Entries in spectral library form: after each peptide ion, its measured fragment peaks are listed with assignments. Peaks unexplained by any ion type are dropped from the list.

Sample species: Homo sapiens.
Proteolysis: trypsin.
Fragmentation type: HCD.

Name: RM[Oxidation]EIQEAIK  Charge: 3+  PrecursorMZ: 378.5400
    productMz 129.102 ab 41 ann y1-H2O
    productMz 130.086 ab 32 ann y1-NH3
    productMz 147.113 ab 47 ann y1
    productMz 183.075 ab 4 ann internal EA-H2O
    productMz 201.087 ab 7 ann internal EA
    productMz 240.097 ab 5 ann internal QE-H2O
    productMz 240.145 ab 28 ann b2-CH4SO
    productMz 242.186 ab 6 ann y2-H2O
    productMz 258.107 ab 5 ann internal QE
    productMz 260.197 ab 8 ann y2
    productMz 304.143 ab 34 ann b2
    productMz 331.235 ab 18 ann y3
    productMz 369.185 ab 39 ann b3-CH4SO
    productMz 405.191 ab 23 ann a3
    productMz 433.185 ab 100 ann b3
    productMz 442.268 ab 9 ann y4-H2O
    productMz 460.274 ab 11 ann y4
    productMz 546.269 ab 12 ann b4
    productMz 571.309 ab 50 ann y5-NH3
    productMz 588.337 ab 7 ann y5
Chance of being right: 0.90

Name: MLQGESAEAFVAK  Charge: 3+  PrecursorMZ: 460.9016
    productMz 120.081 ab 30 ann F immonium
    productMz 129.103 ab 17 ann y1-H2O
    productMz 130.087 ab 6 ann y1-NH3
    productMz 131.082 ab 13 ann internal SA-CO
    productMz 147.113 ab 23 ann y1
    productMz 159.077 ab 14 ann internal SA
    productMz 173.092 ab 9 ann internal AE-CO
    productMz 186.088 ab 10 ann internal QG
    productMz 191.118 ab 7 ann internal AF-CO
    productMz 200.140 ab 10 ann y2-H2O
    productMz 201.087 ab 22 ann internal AE
    productMz 217.137 ab 46 ann a2
    productMz 218.151 ab 68 ann y2
    productMz 219.113 ab 16 ann internal AF
    productMz 219.150 ab 14 ann internal FV-CO
    productMz 232.647 ab 7 ann y4 2+
    productMz 242.150 ab 12 ann internal LQ
    productMz 245.132 ab 18 ann b2
    productMz 247.144 ab 6 ann internal FV
    productMz 288.119 ab 5 ann internal ESA
    productMz 297.123 ab 7 ann internal QGE-H2O
    productMz 315.131 ab 16 ann internal QGE
    productMz 317.219 ab 43 ann y3
    productMz 318.182 ab 16 ann internal AFV
    productMz 330.146 ab 6 ann internal EAF-H2O
    productMz 348.156 ab 15 ann internal EAF
    productMz 373.191 ab 18 ann b3
    productMz 389.218 ab 6 ann internal AFVA
    productMz 402.164 ab 5 ann internal QGES
    productMz 413.185 ab 7 ann b4-NH3
    productMz 430.214 ab 14 ann b4
    productMz 447.226 ab 5 ann internal EAFV
    productMz 464.287 ab 54 ann y4
    productMz 535.325 ab 93 ann y5
    productMz 559.256 ab 15 ann b5
    productMz 559.777 ab 8 ann y11-H2O 2+
    productMz 560.270 ab 8 ann y11-NH3 2+
    productMz 628.277 ab 25 ann b6-H2O
    productMz 664.367 ab 100 ann y6
    productMz 717.327 ab 5 ann b7
    productMz 735.408 ab 24 ann y7
    productMz 822.438 ab 15 ann y8
    productMz 1008.501 ab 6 ann y10
Chance of being right: 0.99

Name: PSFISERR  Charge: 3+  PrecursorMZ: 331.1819
    productMz 112.087 ab 3 ann R-NH3 immonium
    productMz 120.081 ab 7 ann F immonium
    productMz 157.097 ab 9 ann a2
    productMz 166.114 ab 7 ann y2 2+
    productMz 173.128 ab 2 ann internal IS-CO
    productMz 175.119 ab 14 ann y1
    productMz 185.092 ab 5 ann b2
    productMz 201.123 ab 1 ann internal IS
    productMz 207.113 ab 20 ann internal SF-CO
    productMz 233.165 ab 4 ann internal FI-CO
    productMz 235.107 ab 9 ann internal SF
    productMz 261.159 ab 1 ann internal FI
    productMz 274.151 ab 2 ann y4 2+
    productMz 313.209 ab 1 ann y2-H2O
    productMz 314.192 ab 1 ann y2-NH3
    productMz 348.192 ab 1 ann internal SFI
    productMz 404.226 ab 26 ann y6 2+
    productMz 438.737 ab 5 ann y7-H2O 2+
    productMz 439.229 ab 1 ann y7-NH3 2+
    productMz 443.235 ab 1 ann y3-NH3
    productMz 447.742 ab 100 ann y7 2+
    productMz 460.263 ab 1 ann y3
    productMz 529.284 ab 1 ann y4-H2O
    productMz 530.268 ab 14 ann y4-NH3
    productMz 547.294 ab 6 ann y4
    productMz 643.351 ab 10 ann y5-NH3
    productMz 660.378 ab 4 ann y5
Chance of being right: 0.99

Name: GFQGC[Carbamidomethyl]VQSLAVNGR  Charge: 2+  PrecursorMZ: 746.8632
    productMz 101.070 ab 44 ann Q immonium
    productMz 120.079 ab 27 ann F immonium
    productMz 133.041 ab 7 ann C(cam) immonium
    productMz 175.117 ab 6 ann y1
    productMz 177.100 ab 54 ann a2
    productMz 186.086 ab 11 ann internal QG
    productMz 186.122 ab 38 ann internal VN-CO
    productMz 205.094 ab 19 ann b2
    productMz 214.117 ab 15 ann internal VN
    productMz 218.058 ab 6 ann internal GC[Carbamidomethyl]
    productMz 232.139 ab 11 ann y2
    productMz 276.132 ab 6 ann internal FQ
    productMz 329.156 ab 6 ann y3-NH3
    productMz 333.151 ab 16 ann b3
    productMz 346.179 ab 35 ann y3
    productMz 390.179 ab 13 ann b4
    productMz 516.285 ab 46 ann y5
    productMz 629.368 ab 24 ann y6
    productMz 635.815 ab 22 ann y12-H2O 2+
    productMz 716.398 ab 67 ann y7
    productMz 844.456 ab 100 ann y8
    productMz 943.521 ab 53 ann y9
Chance of being right: 0.99

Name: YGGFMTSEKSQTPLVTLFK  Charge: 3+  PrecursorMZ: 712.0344
    productMz 120.081 ab 25 ann F immonium
    productMz 129.102 ab 24 ann y1-H2O
    productMz 130.086 ab 4 ann y1-NH3
    productMz 136.076 ab 100 ann Y immonium
    productMz 147.113 ab 8 ann y1
    productMz 177.102 ab 8 ann internal GF-CO
    productMz 183.148 ab 5 ann internal PL-CO
    productMz 193.097 ab 15 ann a2
    productMz 205.097 ab 4 ann internal GF
    productMz 211.143 ab 6 ann internal PL
    productMz 216.097 ab 4 ann internal SQ
    productMz 221.092 ab 43 ann b2
    productMz 233.094 ab 7 ann internal MT
    productMz 262.118 ab 8 ann internal GGF
    productMz 278.113 ab 46 ann b3
    productMz 294.181 ab 21 ann y2
    productMz 310.211 ab 4 ann internal PLV
    productMz 393.159 ab 5 ann internal GGFM
    productMz 397.187 ab 37 ann a4
    productMz 407.266 ab 9 ann y3
    productMz 409.262 ab 18 ann y7 2+
    productMz 411.258 ab 5 ann internal TPLV
    productMz 425.182 ab 10 ann b4
    productMz 508.311 ab 25 ann y4
    productMz 524.343 ab 3 ann internal PLVTL
    productMz 607.380 ab 16 ann y5
    productMz 631.375 ab 8 ann y11 2+
    productMz 695.896 ab 6 ann y12 2+
    productMz 720.464 ab 6 ann y6
    productMz 739.419 ab 16 ann y13 2+
    productMz 780.935 ab 10 ann y14-H2O 2+
    productMz 789.940 ab 41 ann y14 2+
    productMz 817.518 ab 70 ann y7
    productMz 846.459 ab 12 ann y15-H2O 2+
    productMz 855.461 ab 40 ann y15 2+
    productMz 918.566 ab 22 ann y8
    productMz 928.998 ab 8 ann y16 2+
    productMz 948.496 ab 5 ann y17-H2O 2+
    productMz 957.503 ab 28 ann y17 2+
    productMz 977.010 ab 9 ann y18-H2O 2+
    productMz 986.016 ab 42 ann y18 2+
    productMz 1029.597 ab 4 ann y9-NH3
    productMz 1046.614 ab 8 ann y9
    productMz 1115.643 ab 6 ann y10-H2O
    productMz 1133.657 ab 24 ann y10
    productMz 1261.755 ab 9 ann y11
    productMz 1317.584 ab 5 ann b12
Chance of being right: 0.99